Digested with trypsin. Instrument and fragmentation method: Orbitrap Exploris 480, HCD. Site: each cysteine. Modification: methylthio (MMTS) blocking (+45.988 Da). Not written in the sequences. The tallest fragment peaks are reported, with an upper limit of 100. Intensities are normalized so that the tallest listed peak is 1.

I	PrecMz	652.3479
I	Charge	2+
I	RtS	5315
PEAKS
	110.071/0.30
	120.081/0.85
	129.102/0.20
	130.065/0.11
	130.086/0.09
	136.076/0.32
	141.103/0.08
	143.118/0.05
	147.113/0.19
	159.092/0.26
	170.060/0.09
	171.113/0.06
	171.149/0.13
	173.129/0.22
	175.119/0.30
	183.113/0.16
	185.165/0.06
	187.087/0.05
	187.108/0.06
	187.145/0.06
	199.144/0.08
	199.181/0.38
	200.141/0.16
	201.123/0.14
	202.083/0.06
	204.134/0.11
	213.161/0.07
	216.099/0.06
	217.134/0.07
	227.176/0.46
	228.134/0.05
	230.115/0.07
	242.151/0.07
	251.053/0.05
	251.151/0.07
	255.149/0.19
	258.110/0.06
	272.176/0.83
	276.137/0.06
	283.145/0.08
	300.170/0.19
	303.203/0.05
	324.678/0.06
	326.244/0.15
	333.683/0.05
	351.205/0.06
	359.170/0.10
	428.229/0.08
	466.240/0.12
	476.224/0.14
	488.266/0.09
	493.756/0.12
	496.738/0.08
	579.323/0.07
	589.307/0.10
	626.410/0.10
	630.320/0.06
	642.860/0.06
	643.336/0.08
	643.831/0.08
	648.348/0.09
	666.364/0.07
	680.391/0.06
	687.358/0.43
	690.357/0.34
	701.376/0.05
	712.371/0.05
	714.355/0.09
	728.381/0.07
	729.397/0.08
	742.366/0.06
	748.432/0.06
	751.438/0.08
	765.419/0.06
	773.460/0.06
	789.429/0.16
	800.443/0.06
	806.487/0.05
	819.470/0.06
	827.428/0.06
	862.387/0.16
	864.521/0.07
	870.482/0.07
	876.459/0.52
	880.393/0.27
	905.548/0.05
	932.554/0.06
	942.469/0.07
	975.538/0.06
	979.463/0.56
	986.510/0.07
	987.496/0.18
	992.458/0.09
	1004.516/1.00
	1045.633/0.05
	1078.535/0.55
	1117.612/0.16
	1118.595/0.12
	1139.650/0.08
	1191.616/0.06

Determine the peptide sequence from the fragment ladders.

Precursor record: m/z 652.3479 | charge 2+ | neutral mass 1302.681 Da.

Start at 19.018 (water plus a proton) and follow the y series from the C-terminus:
y1 175.119: +156.101 = R
y3 476.224: +301.105 = perhaps D + W (order unknown)
y4 589.307: +113.083 = L/I
y5 690.357: +101.050 = T
y6 789.429: +99.072 = V
y7 876.459: +87.030 = S
y8 1004.516: +128.057 = Q
How far from the last y ion to MH+? 299.17 = perhaps L/I + W (order unknown)

Start at 1.007 (a proton) and follow the b series from the N-terminus:
b2 300.170: +299.163 = perhaps L/I + W (order unknown)
b3 428.229: +128.059 = Q

What the steps support is <gap 299.163>QSVTL<gap 301.105>R; they leave the rest open. L is written for L/I.

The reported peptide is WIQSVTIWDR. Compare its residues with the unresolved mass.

WI weighs 299.163, for the gap of 299.163.
WD weighs 301.106, for the gap of 301.105.
Total: 1302.672 Da calculated, 1302.681 Da from the precursor.

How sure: 99%
Peak assignments: 1004.516 (y8), 272.176 (a2), 876.459 (y7), 690.357 (y5), 175.119 (y1), 159.092 (imm W), 300.170 (b2), 987.496 (y8-NH3), 789.429 (y6), 476.224 (y3), 493.756 (y8-H2O++), 589.307 (y4), 643.831 (precursor-NH3++), 428.229 (b3), 643.336 (precursor-H2O++), 986.510 (y8-H2O)